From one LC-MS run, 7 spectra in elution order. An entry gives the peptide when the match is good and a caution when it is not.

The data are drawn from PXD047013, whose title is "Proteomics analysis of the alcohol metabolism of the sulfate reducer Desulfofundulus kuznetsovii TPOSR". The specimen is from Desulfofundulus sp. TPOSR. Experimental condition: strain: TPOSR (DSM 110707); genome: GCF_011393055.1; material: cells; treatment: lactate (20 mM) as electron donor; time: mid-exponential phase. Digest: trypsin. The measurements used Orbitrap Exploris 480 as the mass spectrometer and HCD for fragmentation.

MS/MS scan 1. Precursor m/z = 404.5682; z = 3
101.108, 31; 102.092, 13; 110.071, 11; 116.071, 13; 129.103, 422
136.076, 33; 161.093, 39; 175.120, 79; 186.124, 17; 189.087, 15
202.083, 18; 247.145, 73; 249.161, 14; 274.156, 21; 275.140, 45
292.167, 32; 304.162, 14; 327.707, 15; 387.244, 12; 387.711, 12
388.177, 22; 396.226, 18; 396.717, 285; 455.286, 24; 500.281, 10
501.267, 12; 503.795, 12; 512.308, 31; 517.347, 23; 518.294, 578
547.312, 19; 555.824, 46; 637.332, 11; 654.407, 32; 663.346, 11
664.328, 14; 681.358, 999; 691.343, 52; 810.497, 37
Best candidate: TSNVGVHTLRK
Certainty: good, 90%
Assignments:
101.108, 31 <K immonium>; 102.092, 13 <?>; 110.071, 11 <H immonium>; 116.071, 13 <?>; 129.103, 422 <y1-18>
136.076, 33 <?>; 161.093, 39 <a2>; 175.120, 79 <?>; 186.124, 17 <?>; 189.087, 15 <b2>
202.083, 18 <?>; 247.145, 73 <?>; 249.161, 14 <?>; 274.156, 21 <?>; 275.140, 45 <?>
292.167, 32 <?>; 304.162, 14 <?>; 327.707, 15 <y5^2>; 387.244, 12 <?>; 387.711, 12 <?>
388.177, 22 <?>; 396.226, 18 <?>; 396.717, 285 <?>; 455.286, 24 <y8^2>; 500.281, 10 <?>
501.267, 12 <?>; 503.795, 12 <y9-17^2>; 512.308, 31 <y9^2>; 517.347, 23 <y4>; 518.294, 578 <?>
547.312, 19 <y10-17^2>; 555.824, 46 <y10^2>; 637.332, 11 <?>; 654.407, 32 <y5>; 663.346, 11 <?>
664.328, 14 <?>; 681.358, 999 <?>; 691.343, 52 <?>; 810.497, 37 <y7>

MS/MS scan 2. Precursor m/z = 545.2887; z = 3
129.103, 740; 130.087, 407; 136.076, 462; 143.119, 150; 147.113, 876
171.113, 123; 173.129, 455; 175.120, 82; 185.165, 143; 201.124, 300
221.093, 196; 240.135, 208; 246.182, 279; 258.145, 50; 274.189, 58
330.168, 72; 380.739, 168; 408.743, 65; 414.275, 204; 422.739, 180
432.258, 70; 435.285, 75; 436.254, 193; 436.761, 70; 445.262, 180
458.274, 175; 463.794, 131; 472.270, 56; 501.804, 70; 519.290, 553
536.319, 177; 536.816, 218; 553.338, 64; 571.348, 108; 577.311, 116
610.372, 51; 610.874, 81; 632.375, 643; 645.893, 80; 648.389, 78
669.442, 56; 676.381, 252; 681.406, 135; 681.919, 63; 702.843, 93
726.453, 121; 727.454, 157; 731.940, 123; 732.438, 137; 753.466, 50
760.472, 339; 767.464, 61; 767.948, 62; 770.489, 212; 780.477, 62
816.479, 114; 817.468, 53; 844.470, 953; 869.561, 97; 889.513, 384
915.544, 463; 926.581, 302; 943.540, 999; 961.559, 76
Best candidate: VIQVGAATETEMKEK
Certainty: tentative, 50%
Assignments:
129.103, 740 <y1-18>; 130.087, 407 <y1-17>; 136.076, 462 <?>; 143.119, 150 <?>; 147.113, 876 <y1>
171.113, 123 <?>; 173.129, 455 <?>; 175.120, 82 <?>; 185.165, 143 <a2>; 201.124, 300 <?>
221.093, 196 <?>; 240.135, 208 <?>; 246.182, 279 <?>; 258.145, 50 <y2-18>; 274.189, 58 <?>
330.168, 72 <?>; 380.739, 168 <?>; 408.743, 65 <?>; 414.275, 204 <?>; 422.739, 180 <?>
432.258, 70 <?>; 435.285, 75 <?>; 436.254, 193 <?>; 436.761, 70 <?>; 445.262, 180 <?>
458.274, 175 <?>; 463.794, 131 <?>; 472.270, 56 <?>; 501.804, 70 <?>; 519.290, 553 <?>
536.319, 177 <?>; 536.816, 218 <?>; 553.338, 64 <?>; 571.348, 108 <?>; 577.311, 116 <?>
610.372, 51 <?>; 610.874, 81 <?>; 632.375, 643 <?>; 645.893, 80 <?>; 648.389, 78 <?>
669.442, 56 <?>; 676.381, 252 <?>; 681.406, 135 <?>; 681.919, 63 <?>; 702.843, 93 <y13-17^2>
726.453, 121 <?>; 727.454, 157 <?>; 731.940, 123 <?>; 732.438, 137 <?>; 753.466, 50 <?>
760.472, 339 <?>; 767.464, 61 <?>; 767.948, 62 <?>; 770.489, 212 <?>; 780.477, 62 <?>
816.479, 114 <?>; 817.468, 53 <?>; 844.470, 953 <?>; 869.561, 97 <?>; 889.513, 384 <?>
915.544, 463 <?>; 926.581, 302 <?>; 943.540, 999 <?>; 961.559, 76 <?>

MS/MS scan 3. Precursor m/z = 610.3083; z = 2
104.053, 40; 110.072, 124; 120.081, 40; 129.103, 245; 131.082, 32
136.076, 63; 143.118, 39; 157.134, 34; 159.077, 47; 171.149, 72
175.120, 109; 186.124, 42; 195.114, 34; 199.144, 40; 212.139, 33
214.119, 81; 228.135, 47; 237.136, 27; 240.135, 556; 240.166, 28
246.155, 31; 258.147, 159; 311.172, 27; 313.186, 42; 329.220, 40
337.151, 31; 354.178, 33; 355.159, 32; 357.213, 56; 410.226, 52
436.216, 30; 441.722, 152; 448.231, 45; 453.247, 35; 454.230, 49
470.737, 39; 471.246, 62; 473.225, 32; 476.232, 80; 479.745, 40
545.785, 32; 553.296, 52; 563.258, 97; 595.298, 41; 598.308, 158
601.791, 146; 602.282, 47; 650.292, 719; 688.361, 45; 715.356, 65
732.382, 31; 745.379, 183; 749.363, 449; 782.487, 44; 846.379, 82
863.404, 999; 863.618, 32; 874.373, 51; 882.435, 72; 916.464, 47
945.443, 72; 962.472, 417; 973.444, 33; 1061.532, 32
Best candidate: GTVVNVSD[Dehydrated]GYAR
Certainty: tentative, 45%
Assignments:
104.053, 40 <?>; 110.072, 124 <?>; 120.081, 40 <?>; 129.103, 245 <?>; 131.082, 32 <a2>
136.076, 63 <Y immonium>; 143.118, 39 <?>; 157.134, 34 <?>; 159.077, 47 <b2>; 171.149, 72 <VV-28 internal>
175.120, 109 <y1>; 186.124, 42 <VN-28 internal>; 195.114, 34 <?>; 199.144, 40 <VV internal>; 212.139, 33 <?>
214.119, 81 <VN internal>; 228.135, 47 <?>; 237.136, 27 <?>; 240.135, 556 <b3-18>; 240.166, 28 <?>
246.155, 31 <y2>; 258.147, 159 <b3>; 311.172, 27 <?>; 313.186, 42 <VVN internal>; 329.220, 40 <a4>
337.151, 31 <?>; 354.178, 33 <?>; 355.159, 32 <?>; 357.213, 56 <b4>; 410.226, 52 <?>
436.216, 30 <?>; 441.722, 152 <?>; 448.231, 45 <y4-18>; 453.247, 35 <b5-18>; 454.230, 49 <b5-17>
470.737, 39 <?>; 471.246, 62 <?>; 473.225, 32 <y9-17^2>; 476.232, 80 <?>; 479.745, 40 <?>
545.785, 32 <?>; 553.296, 52 <b6-17>; 563.258, 97 <y5>; 595.298, 41 <?>; 598.308, 158 <?>
601.791, 146 <precursor-17^2>; 602.282, 47 <?>; 650.292, 719 <y6>; 688.361, 45 <?>; 715.356, 65 <?>
732.382, 31 <?>; 745.379, 183 <?>; 749.363, 449 <y7>; 782.487, 44 <?>; 846.379, 82 <y8-17>
863.404, 999 <y8>; 863.618, 32 <?>; 874.373, 51 <?>; 882.435, 72 <?>; 916.464, 47 <?>
945.443, 72 <y9-17>; 962.472, 417 <y9>; 973.444, 33 <?>; 1061.532, 32 <y10>

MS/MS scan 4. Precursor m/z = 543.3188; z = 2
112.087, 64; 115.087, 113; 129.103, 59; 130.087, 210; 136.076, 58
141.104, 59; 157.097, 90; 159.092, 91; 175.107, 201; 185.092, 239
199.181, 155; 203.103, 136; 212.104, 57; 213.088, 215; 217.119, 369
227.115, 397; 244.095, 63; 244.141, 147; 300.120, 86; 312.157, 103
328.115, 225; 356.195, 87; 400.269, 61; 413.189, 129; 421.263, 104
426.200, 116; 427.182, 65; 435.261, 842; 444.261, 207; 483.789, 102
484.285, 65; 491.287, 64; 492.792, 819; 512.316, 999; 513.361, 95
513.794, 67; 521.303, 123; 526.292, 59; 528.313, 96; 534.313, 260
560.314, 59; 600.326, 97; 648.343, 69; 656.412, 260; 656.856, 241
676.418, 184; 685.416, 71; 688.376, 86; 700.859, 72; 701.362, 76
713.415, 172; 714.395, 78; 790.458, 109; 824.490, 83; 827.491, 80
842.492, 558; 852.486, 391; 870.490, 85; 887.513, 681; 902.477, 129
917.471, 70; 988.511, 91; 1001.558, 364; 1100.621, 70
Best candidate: SRWLGIRPT
Certainty: firm, 99%
Assignments:
112.087, 64 <R-17 immonium>; 115.087, 113 <?>; 129.103, 59 <?>; 130.087, 210 <?>; 136.076, 58 <?>
141.104, 59 <?>; 157.097, 90 <?>; 159.092, 91 <W immonium>; 175.107, 201 <?>; 185.092, 239 <?>
199.181, 155 <?>; 203.103, 136 <?>; 212.104, 57 <?>; 213.088, 215 <?>; 217.119, 369 <y2>
227.115, 397 <b2-17>; 244.095, 63 <?>; 244.141, 147 <b2>; 300.120, 86 <?>; 312.157, 103 <?>
328.115, 225 <?>; 356.195, 87 <y3-17>; 400.269, 61 <?>; 413.189, 129 <?>; 421.263, 104 <?>
426.200, 116 <?>; 427.182, 65 <?>; 435.261, 842 <b7^2>; 444.261, 207 <?>; 483.789, 102 <b8^2>
484.285, 65 <?>; 491.287, 64 <y8-17^2>; 492.792, 819 <?>; 512.316, 999 <?>; 513.361, 95 <?>
513.794, 67 <?>; 521.303, 123 <?>; 526.292, 59 <?>; 528.313, 96 <?>; 534.313, 260 <precursor-18^2>
560.314, 59 <?>; 600.326, 97 <b5>; 648.343, 69 <?>; 656.412, 260 <y6>; 656.856, 241 <?>
676.418, 184 <?>; 685.416, 71 <a6>; 688.376, 86 <?>; 700.859, 72 <?>; 701.362, 76 <?>
713.415, 172 <b6>; 714.395, 78 <?>; 790.458, 109 <?>; 824.490, 83 <y7-18>; 827.491, 80 <?>
842.492, 558 <y7>; 852.486, 391 <b7-17>; 870.490, 85 <?>; 887.513, 681 <?>; 902.477, 129 <?>
917.471, 70 <?>; 988.511, 91 <?>; 1001.558, 364 <?>; 1100.621, 70 <?>

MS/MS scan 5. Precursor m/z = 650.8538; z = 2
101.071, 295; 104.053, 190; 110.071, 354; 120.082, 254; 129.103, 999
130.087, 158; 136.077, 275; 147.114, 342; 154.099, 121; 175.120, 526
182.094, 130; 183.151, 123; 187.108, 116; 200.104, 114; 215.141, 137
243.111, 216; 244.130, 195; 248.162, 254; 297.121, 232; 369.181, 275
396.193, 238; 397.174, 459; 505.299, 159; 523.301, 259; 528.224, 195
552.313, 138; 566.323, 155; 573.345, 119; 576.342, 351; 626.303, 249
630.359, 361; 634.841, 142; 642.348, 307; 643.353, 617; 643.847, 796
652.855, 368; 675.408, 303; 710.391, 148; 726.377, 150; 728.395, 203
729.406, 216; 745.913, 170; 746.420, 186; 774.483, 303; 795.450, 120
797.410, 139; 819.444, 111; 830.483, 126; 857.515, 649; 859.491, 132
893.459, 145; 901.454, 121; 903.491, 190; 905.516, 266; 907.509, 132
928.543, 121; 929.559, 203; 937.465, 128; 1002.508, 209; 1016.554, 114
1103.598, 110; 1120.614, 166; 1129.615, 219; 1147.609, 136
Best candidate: QAD[Dehydrated]VMVVAGTVTK
Certainty: good, 90%
Assignments:
101.071, 295 <a1>; 104.053, 190 <M immonium>; 110.071, 354 <?>; 120.082, 254 <?>; 129.103, 999 <y1-18>
130.087, 158 <y1-17>; 136.077, 275 <?>; 147.114, 342 <y1>; 154.099, 121 <?>; 175.120, 526 <?>
182.094, 130 <b2-18>; 183.151, 123 <?>; 187.108, 116 <?>; 200.104, 114 <b2>; 215.141, 137 <?>
243.111, 216 <?>; 244.130, 195 <?>; 248.162, 254 <y2>; 297.121, 232 <b3>; 369.181, 275 <?>
396.193, 238 <b4>; 397.174, 459 <?>; 505.299, 159 <y5>; 523.301, 259 <?>; 528.224, 195 <?>
552.313, 138 <?>; 566.323, 155 <?>; 573.345, 119 <?>; 576.342, 351 <y6>; 626.303, 249 <b6>
630.359, 361 <?>; 634.841, 142 <?>; 642.348, 307 <precursor-17^2>; 643.353, 617 <?>; 643.847, 796 <?>
652.855, 368 <?>; 675.408, 303 <y7>; 710.391, 148 <?>; 726.377, 150 <?>; 728.395, 203 <?>
729.406, 216 <?>; 745.913, 170 <?>; 746.420, 186 <?>; 774.483, 303 <y8>; 795.450, 120 <?>
797.410, 139 <?>; 819.444, 111 <?>; 830.483, 126 <?>; 857.515, 649 <?>; 859.491, 132 <?>
893.459, 145 <?>; 901.454, 121 <?>; 903.491, 190 <?>; 905.516, 266 <y9>; 907.509, 132 <?>
928.543, 121 <?>; 929.559, 203 <?>; 937.465, 128 <b10-17>; 1002.508, 209 <?>; 1016.554, 114 <?>
1103.598, 110 <?>; 1120.614, 166 <?>; 1129.615, 219 <?>; 1147.609, 136 <?>

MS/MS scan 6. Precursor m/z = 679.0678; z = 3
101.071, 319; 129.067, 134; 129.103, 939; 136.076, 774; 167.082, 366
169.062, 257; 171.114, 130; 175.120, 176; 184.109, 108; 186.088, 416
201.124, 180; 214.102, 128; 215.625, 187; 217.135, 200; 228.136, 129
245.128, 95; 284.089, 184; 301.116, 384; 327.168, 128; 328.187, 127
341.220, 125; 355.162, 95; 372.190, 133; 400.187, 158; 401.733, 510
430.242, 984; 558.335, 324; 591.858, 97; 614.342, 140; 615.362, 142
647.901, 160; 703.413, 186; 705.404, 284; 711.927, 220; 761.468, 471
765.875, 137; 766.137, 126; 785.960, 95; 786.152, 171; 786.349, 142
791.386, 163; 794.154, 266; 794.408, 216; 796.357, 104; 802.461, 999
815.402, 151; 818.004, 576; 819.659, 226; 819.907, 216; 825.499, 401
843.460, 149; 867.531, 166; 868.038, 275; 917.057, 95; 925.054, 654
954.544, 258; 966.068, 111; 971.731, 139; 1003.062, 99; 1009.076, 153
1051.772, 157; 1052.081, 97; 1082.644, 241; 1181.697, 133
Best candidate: GQDVIVQIVKEPIGTKGPR at M+1
Certainty: firm, 98%
Assignments:
101.071, 319 <Q immonium>; 129.067, 134 <?>; 129.103, 939 <?>; 136.076, 774 <?>; 167.082, 366 <?>
169.062, 257 <b2-17>; 171.114, 130 <?>; 175.120, 176 <y1>; 184.109, 108 <?>; 186.088, 416 <b2>
201.124, 180 <?>; 214.102, 128 <?>; 215.625, 187 <?>; 217.135, 200 <?>; 228.136, 129 <?>
245.128, 95 <?>; 284.089, 184 <b3-17>; 301.116, 384 <b3>; 327.168, 128 <?>; 328.187, 127 <DVI internal>
341.220, 125 <IVQ internal>; 355.162, 95 <?>; 372.190, 133 <a4>; 400.187, 158 <b4>; 401.733, 510 <?>
430.242, 984 <?>; 558.335, 324 <y5>; 591.858, 97 <?>; 614.342, 140 <?>; 615.362, 142 <y6>
647.901, 160 <y12^2>; 703.413, 186 <y13-17^2>; 705.404, 284 <?>; 711.927, 220 <y13^2>; 761.468, 471 <y14^2>
765.875, 137 <?>; 766.137, 126 <?>; 785.960, 95 <?>; 786.152, 171 <?>; 786.349, 142 <?>
791.386, 163 <?>; 794.154, 266 <?>; 794.408, 216 <?>; 796.357, 104 <?>; 802.461, 999 <?>
815.402, 151 <?>; 818.004, 576 <y15^2>; 819.659, 226 <?>; 819.907, 216 <?>; 825.499, 401 <y8>
843.460, 149 <?>; 867.531, 166 <y16^2>; 868.038, 275 <y16^2 13C>; 917.057, 95 <?>; 925.054, 654 <y17^2>
954.544, 258 <y9>; 966.068, 111 <?>; 971.731, 139 <?>; 1003.062, 99 <?>; 1009.076, 153 <?>
1051.772, 157 <?>; 1052.081, 97 <?>; 1082.644, 241 <y10>; 1181.697, 133 <y11>

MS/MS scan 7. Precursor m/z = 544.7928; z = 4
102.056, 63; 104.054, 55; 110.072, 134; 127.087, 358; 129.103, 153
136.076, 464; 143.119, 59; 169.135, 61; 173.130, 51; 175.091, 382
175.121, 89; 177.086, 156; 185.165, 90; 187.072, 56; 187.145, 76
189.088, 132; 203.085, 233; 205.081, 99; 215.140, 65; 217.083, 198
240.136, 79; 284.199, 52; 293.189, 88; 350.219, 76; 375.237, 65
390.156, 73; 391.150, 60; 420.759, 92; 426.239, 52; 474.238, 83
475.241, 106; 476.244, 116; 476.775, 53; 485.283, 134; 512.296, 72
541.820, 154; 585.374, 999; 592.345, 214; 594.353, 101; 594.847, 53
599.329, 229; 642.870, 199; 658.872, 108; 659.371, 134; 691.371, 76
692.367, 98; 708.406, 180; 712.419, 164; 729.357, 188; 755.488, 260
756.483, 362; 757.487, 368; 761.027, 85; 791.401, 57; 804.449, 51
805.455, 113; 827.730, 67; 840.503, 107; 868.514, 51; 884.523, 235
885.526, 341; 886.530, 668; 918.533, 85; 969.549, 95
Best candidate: LVHYDTYTTIEKISHLSR
Certainty: firm, 99%
Assignments:
102.056, 63 <E immonium>; 104.054, 55 <?>; 110.072, 134 <H immonium>; 127.087, 358 <?>; 129.103, 153 <?>
136.076, 464 <Y immonium>; 143.119, 59 <?>; 169.135, 61 <?>; 173.130, 51 <?>; 175.091, 382 <?>
175.121, 89 <y1>; 177.086, 156 <?>; 185.165, 90 <a2>; 187.072, 56 <?>; 187.145, 76 <?>
189.088, 132 <?>; 203.085, 233 <?>; 205.081, 99 <?>; 215.140, 65 <?>; 217.083, 198 <?>
240.136, 79 <?>; 284.199, 52 <?>; 293.189, 88 <?>; 350.219, 76 <b3>; 375.237, 65 <y3>
390.156, 73 <?>; 391.150, 60 <?>; 420.759, 92 <y7^2>; 426.239, 52 <?>; 474.238, 83 <?>
475.241, 106 <?>; 476.244, 116 <?>; 476.775, 53 <?>; 485.283, 134 <y8^2>; 512.296, 72 <y4>
541.820, 154 <y9^2>; 585.374, 999 <?>; 592.345, 214 <y10^2>; 594.353, 101 <?>; 594.847, 53 <?>
599.329, 229 <y5>; 642.870, 199 <y11^2>; 658.872, 108 <?>; 659.371, 134 <?>; 691.371, 76 <?>
692.367, 98 <?>; 708.406, 180 <?>; 712.419, 164 <y6>; 729.357, 188 <b6>; 755.488, 260 <?>
756.483, 362 <?>; 757.487, 368 <?>; 761.027, 85 <?>; 791.401, 57 <?>; 804.449, 51 <?>
805.455, 113 <?>; 827.730, 67 <?>; 840.503, 107 <y7>; 868.514, 51 <?>; 884.523, 235 <?>
885.526, 341 <?>; 886.530, 668 <?>; 918.533, 85 <?>; 969.549, 95 <y8>